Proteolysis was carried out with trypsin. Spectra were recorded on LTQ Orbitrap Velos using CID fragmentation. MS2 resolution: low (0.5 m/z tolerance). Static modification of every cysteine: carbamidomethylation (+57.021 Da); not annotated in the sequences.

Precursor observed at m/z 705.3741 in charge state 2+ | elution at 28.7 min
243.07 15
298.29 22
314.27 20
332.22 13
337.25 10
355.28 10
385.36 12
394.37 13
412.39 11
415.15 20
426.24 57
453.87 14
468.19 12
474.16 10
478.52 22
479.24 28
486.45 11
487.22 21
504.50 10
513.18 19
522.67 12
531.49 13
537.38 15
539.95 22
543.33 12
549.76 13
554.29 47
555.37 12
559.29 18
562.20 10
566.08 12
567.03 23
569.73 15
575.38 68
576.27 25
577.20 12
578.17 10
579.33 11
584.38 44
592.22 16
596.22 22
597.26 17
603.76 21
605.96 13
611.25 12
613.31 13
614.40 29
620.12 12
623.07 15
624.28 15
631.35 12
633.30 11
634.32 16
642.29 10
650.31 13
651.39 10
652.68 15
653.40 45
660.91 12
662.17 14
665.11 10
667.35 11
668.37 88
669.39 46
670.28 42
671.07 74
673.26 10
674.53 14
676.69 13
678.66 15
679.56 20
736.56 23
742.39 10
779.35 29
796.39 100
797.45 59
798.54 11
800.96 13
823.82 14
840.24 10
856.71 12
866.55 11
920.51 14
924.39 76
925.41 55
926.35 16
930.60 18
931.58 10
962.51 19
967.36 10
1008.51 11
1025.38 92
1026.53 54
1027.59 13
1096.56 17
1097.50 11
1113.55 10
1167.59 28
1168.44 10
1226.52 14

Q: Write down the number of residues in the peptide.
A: 12 residues.

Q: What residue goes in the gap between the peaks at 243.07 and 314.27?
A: gap=71.20; residue=alanine (A); residue mass=71.04

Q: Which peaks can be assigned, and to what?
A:
ion	m/z
y(2)	298.29
y(3)	426.24
y(4)	554.29
y(5)	668.37
y(6)	796.39
y(7)	924.39
y(8)	1025.38
y(9)	1096.56
y(10)	1167.59
y(10) 2+	584.38
b(2)	243.07
b(3)	314.27
b(7)	742.39
y(5)-H2O	650.31
y(6)-NH3	779.35
y(8)-NH3	1008.51
b(5)-H2O	468.19
y(4) iso1	555.37
y(5) iso1	669.39
y(6) iso1	797.45
y(7) iso1	925.41
y(8) iso1	1026.53
y(9) iso1	1097.50
y(10) iso1	1168.44

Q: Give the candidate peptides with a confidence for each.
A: {"LEAATQQNQQLR[Label:13C(6)15N(4)]": 0.99}